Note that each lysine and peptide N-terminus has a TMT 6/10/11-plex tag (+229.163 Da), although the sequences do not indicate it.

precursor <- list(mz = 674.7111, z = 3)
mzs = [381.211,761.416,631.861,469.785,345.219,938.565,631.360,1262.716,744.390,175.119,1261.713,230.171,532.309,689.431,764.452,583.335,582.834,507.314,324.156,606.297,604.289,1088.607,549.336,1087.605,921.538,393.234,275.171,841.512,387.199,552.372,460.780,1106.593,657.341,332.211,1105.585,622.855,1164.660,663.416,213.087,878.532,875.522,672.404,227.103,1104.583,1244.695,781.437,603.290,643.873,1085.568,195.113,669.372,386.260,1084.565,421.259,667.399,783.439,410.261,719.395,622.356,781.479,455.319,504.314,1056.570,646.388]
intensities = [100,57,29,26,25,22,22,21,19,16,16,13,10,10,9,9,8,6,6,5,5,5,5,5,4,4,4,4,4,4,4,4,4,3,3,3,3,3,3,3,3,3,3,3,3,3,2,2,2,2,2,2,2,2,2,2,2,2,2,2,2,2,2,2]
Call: YRPDPPEPPKPDR
Probability correct: 99%
Modifications: only the fixed ones
Molecular formula: C86[13C]8H146N22[15N]2O25
Backbone bonds with an ion: 9 of 12
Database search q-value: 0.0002
Species: Drosophila melanogaster
Observed mass: 2021.111 Da
Order taken from the database: P6-E7, P9-K10, P11-D12
Identified fragments:
y1: 175.119
internal-PP: 195.113
internal-PD: 213.087
internal-PE: 227.103
intact tag: 230.171
b2++: 275.171
internal-PPE: 324.156
b4++: 381.211
y3: 387.199
b1: 393.234
y5++: 421.259
internal-PK: 455.319
y6-H2O++: 460.780
y6++: 469.785
b2-NH3: 532.309
b2: 549.336
internal-PPK: 552.372
y8++: 582.834
y8++ M+1: 583.335
y9-H2O++: 622.356
y9++: 631.360
y9++ M+1: 631.861
b3: 646.388
internal-PKPD: 667.399
b4-NH3: 744.390
b4: 761.416
internal-PPKPD: 764.452
y5: 841.512
internal-PPEPPK: 875.522
y6-NH3: 921.538
y6: 938.565
a7: 1056.570
b7: 1084.565
b7 M+1: 1085.568
y8: 1164.660
y9-NH3: 1244.695
y9: 1261.713
y9 M+1: 1262.716

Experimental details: The analysed material came from Drosophila melanogaster. Conditions of this sample: run type: fraction series; strain: w1118; material: thorax (skeletal muscle), male; mixed conditions: age 1 week and 8 weeks; fraction: 13. Digestion enzyme: trypsin. The spectra come from Orbitrap Fusion, and fragmentation was by HCD.